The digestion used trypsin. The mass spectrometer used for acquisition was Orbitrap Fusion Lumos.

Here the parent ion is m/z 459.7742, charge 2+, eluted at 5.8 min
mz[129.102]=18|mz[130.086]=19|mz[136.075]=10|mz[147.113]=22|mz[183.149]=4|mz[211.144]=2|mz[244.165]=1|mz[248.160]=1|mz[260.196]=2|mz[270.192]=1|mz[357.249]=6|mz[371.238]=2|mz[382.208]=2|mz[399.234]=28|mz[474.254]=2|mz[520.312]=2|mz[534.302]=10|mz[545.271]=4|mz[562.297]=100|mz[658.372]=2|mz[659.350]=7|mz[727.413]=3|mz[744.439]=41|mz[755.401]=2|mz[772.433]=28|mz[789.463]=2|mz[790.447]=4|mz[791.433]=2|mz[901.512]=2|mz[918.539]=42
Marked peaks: y1 +K = 147.113 | y2 +L = 260.196 | y3 +P = 357.249 | y4 +Y = 520.312 | b2 +RI = 270.192 | b3 +E = 399.234 | b4 +Y = 562.297 | b5 +P = 659.350 | b6 +L = 772.433 | y1-H2O = 129.102 | y1-NH3 = 130.086 | b3-NH3 = 382.208 | b4-NH3 = 545.271 | b6-NH3 = 755.401 | a3 = 371.238 | a4 = 534.302 | a6 = 744.439 | prec = 918.539 | internal-PL-CO = 183.149 | internal-PL = 211.144 | immonium Y = 136.075
Match: RIEYPLK
Probability correct: 99%
Modified residues: none
Formula: C43H71N11O11
Error: +0.4 ppm
Matched intensity: 95%
Backbone bonds with an ion: 5 of 6
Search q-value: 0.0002
Neutral mass: 917.534 Da
Residues the ladder does not order: R1-I2